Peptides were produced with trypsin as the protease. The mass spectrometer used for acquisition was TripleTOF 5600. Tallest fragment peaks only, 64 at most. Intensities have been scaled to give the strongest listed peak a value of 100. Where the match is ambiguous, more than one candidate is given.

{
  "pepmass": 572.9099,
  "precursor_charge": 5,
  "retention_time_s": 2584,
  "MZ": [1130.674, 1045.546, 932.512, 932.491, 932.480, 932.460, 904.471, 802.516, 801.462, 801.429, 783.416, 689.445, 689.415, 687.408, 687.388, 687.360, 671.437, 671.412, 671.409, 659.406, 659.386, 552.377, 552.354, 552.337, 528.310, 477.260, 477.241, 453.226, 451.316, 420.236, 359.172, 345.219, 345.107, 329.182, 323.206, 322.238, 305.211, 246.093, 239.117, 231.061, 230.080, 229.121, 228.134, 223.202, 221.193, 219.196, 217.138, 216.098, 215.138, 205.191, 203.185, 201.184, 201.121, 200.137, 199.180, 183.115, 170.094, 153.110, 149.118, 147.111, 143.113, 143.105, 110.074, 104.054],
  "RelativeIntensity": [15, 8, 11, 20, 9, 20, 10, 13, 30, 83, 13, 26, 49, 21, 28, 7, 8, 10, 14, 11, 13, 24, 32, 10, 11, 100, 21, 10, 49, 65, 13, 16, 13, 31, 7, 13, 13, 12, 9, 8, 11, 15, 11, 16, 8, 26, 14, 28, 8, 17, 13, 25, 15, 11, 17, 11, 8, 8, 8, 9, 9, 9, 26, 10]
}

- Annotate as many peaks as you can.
  451.316 -> y1, 552.377 -> y2, 689.415 -> y3, 345.219 -> y3(2+), 802.516 -> y4, 1130.674 -> y7, 687.360 -> y16(3+), 420.236 -> b1, 477.260 -> b2, 687.388 -> b4, 801.429 -> b5, 932.480 -> b6, 1045.546 -> b7, 671.412 -> y3-H2O, 783.416 -> b5-H2O, 200.137 -> internal-LN-CO, 215.138 -> internal-LT, 216.098 -> internal-TN, 228.134 -> internal-LN, 231.061 -> internal-DD, 329.182 -> internal-LTN, 359.172 -> internal-LNM, 104.054 -> imm. M, 110.074 -> imm. H, 305.211 -> tag ion

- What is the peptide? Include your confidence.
  (itraq8)-DGPLNMILDDGGDLTNLIHTK(itraq8)
Certainty: 99%